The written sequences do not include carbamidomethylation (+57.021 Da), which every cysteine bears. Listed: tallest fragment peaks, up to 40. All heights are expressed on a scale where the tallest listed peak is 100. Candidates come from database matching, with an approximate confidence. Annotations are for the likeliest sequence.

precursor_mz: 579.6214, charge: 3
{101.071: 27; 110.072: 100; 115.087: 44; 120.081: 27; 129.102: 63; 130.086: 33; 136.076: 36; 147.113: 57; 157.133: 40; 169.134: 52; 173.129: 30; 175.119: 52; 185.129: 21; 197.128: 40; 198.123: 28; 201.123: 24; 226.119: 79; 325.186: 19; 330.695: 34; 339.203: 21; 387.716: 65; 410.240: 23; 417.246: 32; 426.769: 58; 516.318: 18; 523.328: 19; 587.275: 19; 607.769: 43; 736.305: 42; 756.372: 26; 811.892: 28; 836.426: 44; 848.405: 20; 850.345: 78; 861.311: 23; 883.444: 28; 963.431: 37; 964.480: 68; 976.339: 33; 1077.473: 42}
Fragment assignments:
mz,ion
101.071,Q immonium
110.072,H immonium
157.133,int(LA-CO)
175.119,y1
185.129,int(LA)
198.123,a2
226.119,b2
330.695,b6++
339.203,b3
387.716,b7++
410.240,b4
523.328,b5
607.769,y10++
736.305,y6
756.372,y13++
811.892,y14-NH3++
850.345,y7
963.431,y8
1077.473,y9
First choice: PQLAIHNINGNCTER (confident, 99%)
Modified residues: only the fixed ones
Elemental formula: C71H117N25O24S
Error: -0.0 ppm
Share of listed intensity explained: 51%
Protein's organism: Homo sapiens
Measured neutral mass: 1735.842 Da

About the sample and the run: The material is from Homo sapiens. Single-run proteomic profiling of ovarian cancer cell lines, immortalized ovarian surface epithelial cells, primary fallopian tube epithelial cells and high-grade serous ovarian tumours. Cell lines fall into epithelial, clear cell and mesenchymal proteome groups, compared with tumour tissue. The sample: material: cell line; strain: A2780. The proteins underwent trypsin digestion. The fragments were produced by HCD.